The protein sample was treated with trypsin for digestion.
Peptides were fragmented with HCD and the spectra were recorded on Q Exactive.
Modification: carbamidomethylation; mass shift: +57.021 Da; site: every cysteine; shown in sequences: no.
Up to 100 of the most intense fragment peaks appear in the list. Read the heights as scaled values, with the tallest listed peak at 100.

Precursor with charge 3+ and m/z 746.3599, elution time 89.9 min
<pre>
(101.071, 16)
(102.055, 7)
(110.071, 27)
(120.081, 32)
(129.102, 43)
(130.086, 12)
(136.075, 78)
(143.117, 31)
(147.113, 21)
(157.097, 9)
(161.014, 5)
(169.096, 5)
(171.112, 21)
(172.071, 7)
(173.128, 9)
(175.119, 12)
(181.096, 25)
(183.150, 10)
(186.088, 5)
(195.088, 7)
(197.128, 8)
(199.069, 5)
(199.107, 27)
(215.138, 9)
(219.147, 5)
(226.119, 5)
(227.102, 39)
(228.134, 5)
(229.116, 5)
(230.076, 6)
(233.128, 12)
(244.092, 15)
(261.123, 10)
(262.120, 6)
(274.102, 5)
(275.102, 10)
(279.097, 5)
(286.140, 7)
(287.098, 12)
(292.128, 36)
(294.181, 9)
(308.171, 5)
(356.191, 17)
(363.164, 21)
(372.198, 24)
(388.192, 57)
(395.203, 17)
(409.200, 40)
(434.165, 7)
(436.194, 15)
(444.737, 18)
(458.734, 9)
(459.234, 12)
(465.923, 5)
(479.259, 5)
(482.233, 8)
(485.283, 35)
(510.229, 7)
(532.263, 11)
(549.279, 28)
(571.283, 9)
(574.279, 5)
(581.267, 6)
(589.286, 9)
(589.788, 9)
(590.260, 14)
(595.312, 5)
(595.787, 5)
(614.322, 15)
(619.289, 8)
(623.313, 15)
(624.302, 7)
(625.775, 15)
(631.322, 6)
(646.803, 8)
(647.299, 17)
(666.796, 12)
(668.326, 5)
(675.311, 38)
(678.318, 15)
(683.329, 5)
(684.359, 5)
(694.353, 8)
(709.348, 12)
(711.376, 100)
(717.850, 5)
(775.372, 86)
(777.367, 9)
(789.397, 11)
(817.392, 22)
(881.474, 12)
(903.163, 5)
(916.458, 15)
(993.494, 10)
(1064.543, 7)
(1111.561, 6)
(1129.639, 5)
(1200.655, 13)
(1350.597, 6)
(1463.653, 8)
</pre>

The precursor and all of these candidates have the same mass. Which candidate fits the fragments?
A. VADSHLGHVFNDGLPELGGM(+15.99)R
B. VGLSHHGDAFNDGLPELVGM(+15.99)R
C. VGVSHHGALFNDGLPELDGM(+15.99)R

VADSHLGHVFNDGLPELGGM(+15.99)R, listed as A. b and y ions matched in the spectrum: 19 for A, 6 for B and 2 for C.

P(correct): 99%
Assignments: 175.119 is y1 +R; 436.194 is y4 +GGM(+15.99); 549.279 is y5 +L; 678.318 is y6 +E; 775.372 is y7 +P; 388.192 is y7(2+); 444.737 is y8(2+) +L; 171.112 is b2 +VA; 286.140 is b3 +D; 510.229 is b5 +SH; 623.313 is b6 +L; 817.392 is b8 +GH; 409.200 is b8(2+); 916.458 is b9 +V; 458.734 is b9(2+); 532.263 is b10(2+) +F; 589.286 is b11(2+) +N; 646.803 is b12(2+) +D; 675.311 is b13(2+) +G; 372.198 is y4-CH4SO; 485.283 is y5-CH4SO; 614.322 is y6-CH4SO; 711.376 is y7-CH4SO; 356.191 is y7-CH4SO(2+); 666.796 is b13-NH3(2+); 143.117 is a2; 482.233 is a5; 789.397 is a8; 228.134 is internal LGG; 274.102 is internal ADS; 287.098 is internal NDG; 308.171 is internal HLG; 395.203 is internal SHLG; 434.165 is internal FNDG; 102.055 is immonium E; 110.071 is immonium H; 120.081 is immonium F; 589.788 is b11(2+) iso1